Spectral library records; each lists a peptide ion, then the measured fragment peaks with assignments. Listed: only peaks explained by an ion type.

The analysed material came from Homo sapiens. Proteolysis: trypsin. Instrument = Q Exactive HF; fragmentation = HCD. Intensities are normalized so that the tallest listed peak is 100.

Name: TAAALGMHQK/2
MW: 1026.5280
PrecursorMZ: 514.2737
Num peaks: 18
101.071 11 imm. Q
110.072 100 imm. H
129.102 95 y1-H2O
130.086 12 y1-NH3
145.097 78 a2
147.112 34 y1
173.092 61 b2
226.118 8 b3-H2O
244.129 34 b3
257.162 9 y2-H2O
258.144 24 y2-NH3
275.170 11 y2
315.166 12 b4
412.228 9 y3
600.285 31 y5
713.374 27 y6
784.404 28 y7
855.449 49 y8
Conf.: 0.99